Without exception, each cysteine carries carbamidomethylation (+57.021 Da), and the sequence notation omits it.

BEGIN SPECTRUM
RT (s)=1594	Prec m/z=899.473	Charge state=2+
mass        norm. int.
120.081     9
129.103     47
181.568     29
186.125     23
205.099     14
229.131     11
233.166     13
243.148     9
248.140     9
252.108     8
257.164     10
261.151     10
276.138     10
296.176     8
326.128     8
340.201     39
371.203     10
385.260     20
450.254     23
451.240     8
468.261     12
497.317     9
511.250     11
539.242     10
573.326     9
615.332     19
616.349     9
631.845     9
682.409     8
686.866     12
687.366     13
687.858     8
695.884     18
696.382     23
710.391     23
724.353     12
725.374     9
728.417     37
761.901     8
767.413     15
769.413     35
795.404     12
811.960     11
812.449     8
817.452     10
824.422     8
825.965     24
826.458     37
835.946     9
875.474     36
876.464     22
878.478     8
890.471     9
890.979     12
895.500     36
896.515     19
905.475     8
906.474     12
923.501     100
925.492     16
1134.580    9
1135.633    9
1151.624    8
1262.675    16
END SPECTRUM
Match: KAGKGMHGGVPGGKQFIE 99%
Formula: C79H128N24O22S; Theoretical neutral mass: 1796.9356 Da; Bonds covered: 12 of 17; Species: Homo sapiens; Stretches of unproven order: K1-G3, G5-M6, P11-G13
Assigned peaks: imm(F) = 120.081; int. GKG = 243.148; b3 = 257.164; y2 = 261.151; int. PGGK = 340.201; b4 = 385.260; int. PGGKQ = 468.261; b6 = 573.326; int. PGGKQF = 615.332; b14++ = 631.845; b15-H2O++ = 686.866; b15-NH3++ = 687.366; b15++ = 695.884; b15++ 13C = 696.382; b7 = 710.391; b8 = 767.413; b16++ = 769.413; b17-NH3++ = 817.452; b9 = 824.422; b17++ = 825.965; y8 = 875.474; p-H2O++ = 890.471; p-NH3++ = 890.979; a10 = 895.500; b10-H2O = 905.475; b10-NH3 = 906.474; b10 = 923.501; b13 = 1134.580; b14 = 1262.675

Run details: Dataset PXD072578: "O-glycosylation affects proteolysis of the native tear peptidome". The origin of the sample is Homo sapiens. Conditions of this sample: material: tear fluid; extract: endogenous peptides (10 kDa filtrate). Note that the peptides were measured with no protease digestion. Fragment spectra were generated by HCD and measured on Orbitrap Eclipse.